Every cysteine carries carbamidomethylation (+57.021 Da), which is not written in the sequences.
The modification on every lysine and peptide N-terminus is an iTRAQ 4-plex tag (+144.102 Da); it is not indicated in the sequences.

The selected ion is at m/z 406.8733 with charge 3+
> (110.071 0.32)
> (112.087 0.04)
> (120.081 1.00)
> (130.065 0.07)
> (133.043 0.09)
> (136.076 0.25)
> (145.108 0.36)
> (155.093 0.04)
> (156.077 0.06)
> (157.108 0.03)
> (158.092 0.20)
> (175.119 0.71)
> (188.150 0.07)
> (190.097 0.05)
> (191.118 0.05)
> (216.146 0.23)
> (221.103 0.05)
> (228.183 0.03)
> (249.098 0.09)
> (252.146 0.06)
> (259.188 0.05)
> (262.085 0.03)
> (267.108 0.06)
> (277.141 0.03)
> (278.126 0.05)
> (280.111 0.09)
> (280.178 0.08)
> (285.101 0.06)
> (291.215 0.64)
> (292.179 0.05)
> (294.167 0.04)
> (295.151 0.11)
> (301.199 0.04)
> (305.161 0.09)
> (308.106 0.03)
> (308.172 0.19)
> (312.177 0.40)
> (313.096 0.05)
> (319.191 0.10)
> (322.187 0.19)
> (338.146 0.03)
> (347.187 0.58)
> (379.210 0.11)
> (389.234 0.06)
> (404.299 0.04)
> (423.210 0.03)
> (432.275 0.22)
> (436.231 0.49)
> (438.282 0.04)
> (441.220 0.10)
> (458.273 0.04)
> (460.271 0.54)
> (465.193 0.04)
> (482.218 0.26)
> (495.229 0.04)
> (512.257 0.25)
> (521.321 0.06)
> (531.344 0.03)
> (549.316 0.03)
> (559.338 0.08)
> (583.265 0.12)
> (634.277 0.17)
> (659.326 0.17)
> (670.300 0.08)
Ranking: {"YAGLSTCFR": "high"}
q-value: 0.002
Source protein: Serine--tRNA ligase, cytoplasmic (Sars1, P26638)
Protein positions: 294-302
Precursor neutral mass: 1217.598 Da
Ions assigned: 112.087 = Imm-R-NH3; 120.081 = Imm-F; 133.043 = Imm-C(cam); 136.076 = Imm-Y; 145.108 = cleaved tag; 157.108 = y1-H2O; 158.092 = y1-NH3; 175.119 = y1; 280.178 = a1; 305.161 = y2-NH3; 308.172 = b1; 322.187 = y2; 379.210 = b2; 436.231 = b3; 465.193 = y3-NH3; 482.218 = y3; 521.321 = a4; 549.316 = b4; 583.265 = y4; 670.300 = y5

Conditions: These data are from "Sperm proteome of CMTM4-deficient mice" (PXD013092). Sample species: Mus musculus. Protein cleavage by trypsin. Which instrument? Q Exactive.